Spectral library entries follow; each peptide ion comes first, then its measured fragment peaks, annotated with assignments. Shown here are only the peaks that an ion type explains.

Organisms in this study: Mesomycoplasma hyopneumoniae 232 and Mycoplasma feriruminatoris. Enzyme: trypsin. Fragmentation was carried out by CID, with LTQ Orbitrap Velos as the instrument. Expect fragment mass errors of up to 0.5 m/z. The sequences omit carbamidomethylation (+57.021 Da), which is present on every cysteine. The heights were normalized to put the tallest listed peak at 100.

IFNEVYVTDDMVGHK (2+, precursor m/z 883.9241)
- 341.19 | 4% "y3"
- 375.13 | 3% "b3"
- 440.21 | 2% "y4"
- 487.22 | 3% "b4-NH3"
- 504.23 | 9% "b4"
- 505.19 | 2% "b4 13C"
- 571.28 | 6% "y5"
- 575.38 | 4% "a5"
- 586.29 | 5% "b5-NH3"
- 603.27 | 9% "b5"
- 632.29 | 2% "y11^2+"
- 668.30 | 2% "y6-H2O"
- 686.37 | 13% "y6"
- 687.27 | 4% "y6 13C"
- 749.31 | 6% "b6-NH3"
- 753.93 | 11% "y13^2+"
- 766.36 | 7% "b6"
- 783.34 | 2% "y7-H2O"
- 801.35 | 19% "y7"
- 802.37 | 6% "y7 13C"
- 827.48 | 6% "y14^2+"
- 837.38 | 3% "a7"
- 848.43 | 16% "b7-NH3"
- 902.36 | 47% "y8"
- 903.37 | 15% "y8 13C"
- 983.40 | 7% "y9-H2O"
- 1001.45 | 54% "y9"
- 1002.43 | 20% "y9 13C"
- 1146.51 | 8% "y10-H2O"
- 1164.52 | 100% "y10"
- 1165.49 | 41% "y10 13C"
- 1263.59 | 20% "y11"
- 1264.56 | 9% "y11 13C"
- 1506.71 | 6% "y13"
- 1507.68 | 3% "y13 13C"
Est. probability: 99%